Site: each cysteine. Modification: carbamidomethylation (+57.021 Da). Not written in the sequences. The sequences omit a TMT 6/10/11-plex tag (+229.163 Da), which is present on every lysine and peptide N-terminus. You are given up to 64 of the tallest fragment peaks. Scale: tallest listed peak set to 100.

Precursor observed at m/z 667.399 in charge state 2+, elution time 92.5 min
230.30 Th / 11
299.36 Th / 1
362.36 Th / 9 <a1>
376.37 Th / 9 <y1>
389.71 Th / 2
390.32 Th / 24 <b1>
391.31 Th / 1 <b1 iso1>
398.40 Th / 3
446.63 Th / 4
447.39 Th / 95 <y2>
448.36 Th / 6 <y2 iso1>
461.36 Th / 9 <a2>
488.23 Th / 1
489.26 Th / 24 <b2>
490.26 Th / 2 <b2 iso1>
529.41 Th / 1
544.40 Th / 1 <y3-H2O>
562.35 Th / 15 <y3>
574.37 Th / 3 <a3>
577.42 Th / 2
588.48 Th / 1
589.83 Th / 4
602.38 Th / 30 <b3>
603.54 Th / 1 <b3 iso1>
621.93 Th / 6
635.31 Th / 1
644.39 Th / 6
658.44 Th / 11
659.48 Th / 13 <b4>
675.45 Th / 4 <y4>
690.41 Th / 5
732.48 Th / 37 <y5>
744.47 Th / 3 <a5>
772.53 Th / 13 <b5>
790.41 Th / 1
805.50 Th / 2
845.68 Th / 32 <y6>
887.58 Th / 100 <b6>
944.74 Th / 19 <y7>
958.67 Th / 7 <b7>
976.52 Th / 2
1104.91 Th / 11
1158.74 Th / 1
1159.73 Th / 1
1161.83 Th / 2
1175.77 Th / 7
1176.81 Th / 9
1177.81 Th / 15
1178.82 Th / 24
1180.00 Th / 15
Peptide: CVLGLDAK
Match confidence: 0.99
Mods: only the fixed ones
Calculated mass: 1332.7841 Da
Backbone bonds with an ion: 7 of 7
Order not shown by the fragments: none

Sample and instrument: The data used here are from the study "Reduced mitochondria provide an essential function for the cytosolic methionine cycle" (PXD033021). The biological source of the sample is Paratrimastix pyriformis. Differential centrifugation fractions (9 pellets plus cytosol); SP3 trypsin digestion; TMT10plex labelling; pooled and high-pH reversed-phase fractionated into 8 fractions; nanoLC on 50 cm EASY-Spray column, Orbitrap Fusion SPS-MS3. Sample conditions: material: cells; tmt channels: differential centrifugation subcellular fractions (LOPIT). Digestion enzyme: trypsin. Spectra from Orbitrap Fusion, fragmentation method CID. The fragment scans are low resolution (about ±0.5 m/z).